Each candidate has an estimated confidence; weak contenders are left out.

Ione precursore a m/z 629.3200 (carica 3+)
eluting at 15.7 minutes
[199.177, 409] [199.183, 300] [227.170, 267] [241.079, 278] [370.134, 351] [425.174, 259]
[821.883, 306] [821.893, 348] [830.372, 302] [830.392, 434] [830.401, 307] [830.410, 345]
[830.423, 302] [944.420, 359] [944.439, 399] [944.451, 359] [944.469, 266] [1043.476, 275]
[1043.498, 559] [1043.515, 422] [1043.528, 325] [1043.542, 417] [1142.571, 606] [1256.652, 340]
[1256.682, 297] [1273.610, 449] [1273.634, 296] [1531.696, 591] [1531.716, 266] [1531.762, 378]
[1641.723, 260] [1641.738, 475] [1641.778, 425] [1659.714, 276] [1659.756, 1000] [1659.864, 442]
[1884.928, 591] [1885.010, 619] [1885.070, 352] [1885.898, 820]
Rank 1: IIQEEMVVTEHVSDKE [0.90]
Modified residues: none | Calculated monoisotopic mass: 1884.9139 Da | Error: +12.9 ppm | Intensity explained: 37% | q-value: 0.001 | Source protein: Integral membrane protein 2C (ITM2C, Q9NQX7) | Residues the ladder does not order: E10-E16
Peak labels: 199.183 -> a2 | 830.372 -> y14²⁺ | 944.439 -> y8 | 1043.498 -> y9 | 1043.542 -> b9 | 1142.571 -> y10 | 1273.610 -> y11 | 1531.696 -> y13 | 1641.738 -> y14-H2O | 1659.756 -> y14 | 1885.898 -> prec

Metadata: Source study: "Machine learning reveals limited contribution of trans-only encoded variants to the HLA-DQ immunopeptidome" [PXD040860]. Derived from Homo sapiens. Undigested sample; no protease applied. The mass spectrometer was TripleTOF 5600.